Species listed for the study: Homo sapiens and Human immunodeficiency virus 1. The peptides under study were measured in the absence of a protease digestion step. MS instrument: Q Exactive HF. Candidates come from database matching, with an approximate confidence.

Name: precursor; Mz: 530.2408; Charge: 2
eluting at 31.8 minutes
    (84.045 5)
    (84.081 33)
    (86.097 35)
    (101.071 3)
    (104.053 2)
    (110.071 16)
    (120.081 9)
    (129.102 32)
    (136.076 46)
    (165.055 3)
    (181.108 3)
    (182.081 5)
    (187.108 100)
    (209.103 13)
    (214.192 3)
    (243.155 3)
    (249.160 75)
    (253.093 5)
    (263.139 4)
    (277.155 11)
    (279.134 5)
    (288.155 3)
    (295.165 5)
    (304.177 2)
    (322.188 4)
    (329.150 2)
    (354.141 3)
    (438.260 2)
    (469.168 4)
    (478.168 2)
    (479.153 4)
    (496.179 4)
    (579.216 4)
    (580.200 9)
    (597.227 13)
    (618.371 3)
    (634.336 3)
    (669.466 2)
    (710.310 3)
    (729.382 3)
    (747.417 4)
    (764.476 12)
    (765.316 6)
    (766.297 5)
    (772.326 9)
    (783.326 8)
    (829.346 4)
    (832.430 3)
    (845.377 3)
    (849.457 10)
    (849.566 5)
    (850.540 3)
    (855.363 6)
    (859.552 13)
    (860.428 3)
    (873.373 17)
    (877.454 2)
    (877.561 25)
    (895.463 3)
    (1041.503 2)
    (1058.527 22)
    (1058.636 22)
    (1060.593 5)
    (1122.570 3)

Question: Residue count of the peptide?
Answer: Residue count: 9.

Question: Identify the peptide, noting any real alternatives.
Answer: YIQDHDTPA, 99%

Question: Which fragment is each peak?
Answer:
mz,ion
187.108,y2
249.160,a2
136.076,Imm-Y
86.097,Imm-L/I
873.373,b7
110.071,Imm-H
277.155,b2
772.326,b6
783.326,y7
765.316,y7-H2O
855.363,b7-H2O
84.045,Imm-Q-NH3
253.093,DH internal
766.297,y7-NH3
496.179,QDHD internal
469.168,DHDT internal
101.071,Imm-Q
845.377,a7
354.141,HDT internal
288.155,y3
329.150,b5^2+
Likely also present: HAIKSVKIY, 2+, precursor 529.82. Ions: y1 182.081, b2 209.103, y2 295.165, b3 322.188, b7 764.476, y7 850.540, b8 877.561